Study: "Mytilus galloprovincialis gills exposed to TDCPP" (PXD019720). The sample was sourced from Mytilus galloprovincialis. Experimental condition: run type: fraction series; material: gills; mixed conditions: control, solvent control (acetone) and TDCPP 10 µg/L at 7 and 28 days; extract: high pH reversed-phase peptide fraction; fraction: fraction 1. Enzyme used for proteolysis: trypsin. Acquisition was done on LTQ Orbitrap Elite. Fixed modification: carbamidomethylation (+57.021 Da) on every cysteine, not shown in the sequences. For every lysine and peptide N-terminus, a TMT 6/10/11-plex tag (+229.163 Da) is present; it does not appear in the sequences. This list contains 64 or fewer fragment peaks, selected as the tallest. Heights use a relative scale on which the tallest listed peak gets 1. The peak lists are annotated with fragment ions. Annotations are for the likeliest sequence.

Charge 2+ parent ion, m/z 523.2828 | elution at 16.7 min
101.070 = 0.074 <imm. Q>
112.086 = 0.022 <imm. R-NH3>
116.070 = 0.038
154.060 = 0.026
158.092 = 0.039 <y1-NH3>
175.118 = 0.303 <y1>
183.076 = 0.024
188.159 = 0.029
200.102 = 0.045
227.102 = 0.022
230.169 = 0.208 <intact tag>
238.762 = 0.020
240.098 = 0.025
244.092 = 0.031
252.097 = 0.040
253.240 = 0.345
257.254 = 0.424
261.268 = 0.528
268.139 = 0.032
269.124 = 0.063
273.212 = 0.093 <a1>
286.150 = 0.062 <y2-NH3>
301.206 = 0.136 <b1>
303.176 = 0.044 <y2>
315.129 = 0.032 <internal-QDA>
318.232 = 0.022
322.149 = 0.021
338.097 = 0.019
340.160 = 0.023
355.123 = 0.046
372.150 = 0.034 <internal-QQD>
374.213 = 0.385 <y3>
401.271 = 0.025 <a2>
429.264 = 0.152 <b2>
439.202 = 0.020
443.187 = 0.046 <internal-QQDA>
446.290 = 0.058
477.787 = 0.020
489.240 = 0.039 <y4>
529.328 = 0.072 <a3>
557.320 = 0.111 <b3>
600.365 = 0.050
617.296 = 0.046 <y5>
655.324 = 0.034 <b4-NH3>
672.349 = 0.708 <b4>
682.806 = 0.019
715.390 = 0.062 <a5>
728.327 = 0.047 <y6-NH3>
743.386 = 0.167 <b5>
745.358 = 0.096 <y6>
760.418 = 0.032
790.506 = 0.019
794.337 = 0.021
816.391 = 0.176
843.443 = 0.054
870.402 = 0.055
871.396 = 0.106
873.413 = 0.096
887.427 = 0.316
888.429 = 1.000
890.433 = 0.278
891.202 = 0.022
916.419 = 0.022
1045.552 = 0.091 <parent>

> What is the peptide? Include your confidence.
AQQDAQR
Match confidence: 99%

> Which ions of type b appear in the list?
b1, b2, b3, b4 and b5.

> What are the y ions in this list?
y1, y2, y3, y4, y5 and y6.

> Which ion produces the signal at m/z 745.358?
m/z 745.358 = y6; the last 6 residues (QQDAQR), charge 1+.

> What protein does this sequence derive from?
Annexin (MGAL_10B077544, A0A8B6CAA6), residues 339 to 345.